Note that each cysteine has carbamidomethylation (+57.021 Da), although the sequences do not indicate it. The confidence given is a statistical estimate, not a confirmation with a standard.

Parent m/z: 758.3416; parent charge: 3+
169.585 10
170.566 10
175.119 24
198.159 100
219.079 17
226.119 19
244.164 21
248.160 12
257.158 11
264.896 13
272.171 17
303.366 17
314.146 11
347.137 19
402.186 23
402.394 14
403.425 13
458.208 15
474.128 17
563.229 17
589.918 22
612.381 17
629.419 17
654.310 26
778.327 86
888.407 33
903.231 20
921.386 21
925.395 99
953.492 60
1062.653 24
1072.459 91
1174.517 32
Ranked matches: {"AM(ox)QVGGNQNALTFFSQNNCR": "90%"}
Modified residues: oxidation on M2
Error: -3.7 ppm
Cleavages seen: 7 of 19
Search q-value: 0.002
Protein match: Putative arf gtpase-activating protein (A0A3Q0KTV1)
Residues: 80-99
Protein's organism: Schistosoma mansoni
Order taken from the database: A1-M2, V4-T12, S15-Q16, N17-C19
Labelled peaks: y1+ = 175.12 | b2+ = 219.08 | int(QNA) = 314.15 | b3+ = 347.14 | y4+ = 563.23 | y6+ = 778.33 | y7+ = 925.40 | y8+ = 1072.46

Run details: Origin (species): Schistosoma mansoni. Reanalysis of shotgun proteomics data from dissected esophageal fragments of adult Schistosoma mansoni worms, aimed at characterising esophageal gland proteins (such as MEG proteins) as potential vaccine antigens. The original design compared esophageal fragments with the posterior male body as a reference proteome. Sample details: material: esophageal fragment of adult worm; time: adult, 45 days after mouse infection. The proteins were cleaved with trypsin. The experiment used Q Exactive HF as its mass spectrometer.